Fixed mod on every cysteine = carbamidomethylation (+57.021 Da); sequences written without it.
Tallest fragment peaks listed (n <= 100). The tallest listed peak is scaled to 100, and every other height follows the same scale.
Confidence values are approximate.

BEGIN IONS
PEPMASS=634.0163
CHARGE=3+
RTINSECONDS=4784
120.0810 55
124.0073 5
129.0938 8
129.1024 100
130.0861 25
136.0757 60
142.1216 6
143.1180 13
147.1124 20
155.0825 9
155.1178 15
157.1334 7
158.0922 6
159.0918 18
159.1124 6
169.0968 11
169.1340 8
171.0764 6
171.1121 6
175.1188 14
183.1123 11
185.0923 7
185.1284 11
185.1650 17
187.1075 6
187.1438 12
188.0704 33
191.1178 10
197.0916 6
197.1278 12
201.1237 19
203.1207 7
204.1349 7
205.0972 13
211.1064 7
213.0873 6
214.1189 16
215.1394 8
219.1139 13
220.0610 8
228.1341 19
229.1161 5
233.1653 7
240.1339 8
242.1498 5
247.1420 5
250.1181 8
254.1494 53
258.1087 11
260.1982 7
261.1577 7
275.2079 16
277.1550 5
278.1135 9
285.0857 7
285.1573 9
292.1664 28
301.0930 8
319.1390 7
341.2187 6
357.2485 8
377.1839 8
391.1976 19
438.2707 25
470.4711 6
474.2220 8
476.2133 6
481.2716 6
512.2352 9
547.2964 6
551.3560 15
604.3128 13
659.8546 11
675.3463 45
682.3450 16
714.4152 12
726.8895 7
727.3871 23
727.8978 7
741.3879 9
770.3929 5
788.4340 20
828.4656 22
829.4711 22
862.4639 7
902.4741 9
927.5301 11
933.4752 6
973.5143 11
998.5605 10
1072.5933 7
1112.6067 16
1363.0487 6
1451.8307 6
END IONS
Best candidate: KAFAEGAINAVNYIYKK, probability 99%
Modified residues: none
Chemical formula: C89H138N22O24
Error: +0.9 ppm
Share of listed intensity explained: 46%
Bond coverage: 12 of 16
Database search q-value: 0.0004
Measured neutral mass: 1899.027 Da
Fragment matches:
129.10: y1-H2O
136.08: Y immonium
120.08: F immonium
675.35: b7
438.27: y3
130.09: y1-NH3
829.47: y6 13C
828.47: y6
147.11: y1
788.43: b8
391.20: int. NYI
1112.61: y9
275.21: y2
551.36: y4
604.31: b6
714.42: y5
973.51: b10
927.53: y7
258.11: int. AEG
183.11: b2-NH3
998.56: y8
285.16: int. NAV
902.47: b9
377.18: int. VNY
1072.59: b11
547.30: b5
242.15: int. GAI

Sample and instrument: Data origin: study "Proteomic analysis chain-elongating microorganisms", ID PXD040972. Sample details: organism: Clostridium kluyveri-dominated enrichment culture; material: cell pellet; medium: mineral medium. Enzymatic digestion was performed using trypsin. The mass spectrometer used was Q Exactive, with HCD as the fragmentation method.